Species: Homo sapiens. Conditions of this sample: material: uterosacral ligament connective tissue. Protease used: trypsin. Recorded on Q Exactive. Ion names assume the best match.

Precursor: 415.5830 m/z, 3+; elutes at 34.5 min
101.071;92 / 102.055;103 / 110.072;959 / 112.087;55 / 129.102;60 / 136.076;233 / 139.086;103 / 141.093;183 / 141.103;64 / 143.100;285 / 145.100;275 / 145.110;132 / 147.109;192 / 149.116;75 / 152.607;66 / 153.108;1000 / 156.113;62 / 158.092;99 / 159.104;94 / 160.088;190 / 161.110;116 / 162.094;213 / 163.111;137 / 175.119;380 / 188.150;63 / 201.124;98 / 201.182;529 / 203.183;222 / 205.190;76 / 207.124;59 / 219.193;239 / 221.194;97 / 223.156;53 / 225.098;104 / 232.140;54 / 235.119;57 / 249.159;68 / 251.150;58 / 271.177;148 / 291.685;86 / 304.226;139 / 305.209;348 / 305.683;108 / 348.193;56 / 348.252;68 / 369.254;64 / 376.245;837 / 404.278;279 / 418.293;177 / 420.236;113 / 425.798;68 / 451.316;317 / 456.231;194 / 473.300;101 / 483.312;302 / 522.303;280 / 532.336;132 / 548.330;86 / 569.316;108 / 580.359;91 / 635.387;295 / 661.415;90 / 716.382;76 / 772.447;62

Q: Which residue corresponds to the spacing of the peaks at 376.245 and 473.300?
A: Difference 97.055, in line with proline (P) (residue mass 97.053).

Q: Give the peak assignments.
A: 110.072 (immonium H); 112.087 (immonium R-NH3); 136.076 (immonium Y); 158.092 (y1-NH3); 175.119 (y1); 271.177 (y2-NH3); 305.683 (b3 2+); 348.193 (LAY internal); 348.252 (a1); 376.245 (b1); 473.300 (b2); 522.303 (y4); 635.387 (y5); 772.447 (y6)

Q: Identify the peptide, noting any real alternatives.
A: (+304.21)-APHLAYLR
Probability correct: 0.99

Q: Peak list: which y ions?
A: y1, y4, y5 and y6.

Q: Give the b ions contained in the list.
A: b1, b2 and b3.

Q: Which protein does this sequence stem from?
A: Acetyl-CoA acetyltransferase, cytosolic (ACAT2, Q9BWD1), residues 125 to 132.

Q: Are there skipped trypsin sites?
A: Zero missed sites.